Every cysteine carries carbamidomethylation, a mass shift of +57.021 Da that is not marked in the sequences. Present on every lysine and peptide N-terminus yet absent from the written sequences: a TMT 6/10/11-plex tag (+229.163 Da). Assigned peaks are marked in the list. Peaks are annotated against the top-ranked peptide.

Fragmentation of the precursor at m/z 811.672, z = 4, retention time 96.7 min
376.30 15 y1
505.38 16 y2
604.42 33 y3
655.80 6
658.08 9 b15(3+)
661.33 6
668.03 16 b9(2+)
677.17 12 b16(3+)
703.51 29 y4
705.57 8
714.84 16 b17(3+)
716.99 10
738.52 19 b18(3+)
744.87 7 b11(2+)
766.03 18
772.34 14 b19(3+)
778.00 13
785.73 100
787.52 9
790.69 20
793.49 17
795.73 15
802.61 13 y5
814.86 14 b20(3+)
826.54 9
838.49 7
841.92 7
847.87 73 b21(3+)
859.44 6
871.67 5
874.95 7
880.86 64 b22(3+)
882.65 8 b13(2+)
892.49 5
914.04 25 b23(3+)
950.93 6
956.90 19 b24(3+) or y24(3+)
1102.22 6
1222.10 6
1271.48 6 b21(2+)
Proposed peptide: M(+15.99)RGETTLWNPGCDHAGIATQVVVEK
Confidence: 0.98
Mods: oxidation on M1; Molecular formula: C134[13C]8H229N37[15N]2O43S2; Intensity explained: 59%; Bonds covered: 13 of 24; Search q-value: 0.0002; Protein's organism: Homo sapiens; Residues whose order the peaks leave open: M1-N9, P10-G11, C12-D13, H14-A15

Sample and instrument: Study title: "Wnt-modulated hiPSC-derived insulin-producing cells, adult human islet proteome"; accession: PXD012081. The origin of the sample is Homo sapiens. Sample details: run type: fraction series; material: hiPSC-derived pancreatic endocrine cells and adult pancreatic islets (mixed in TMT pool); extract: basic pH reversed-phase peptide fraction. Digestion of the proteins employed trypsin. Acquisition: CID on Orbitrap Fusion. Fragment tolerance: 0.5 m/z.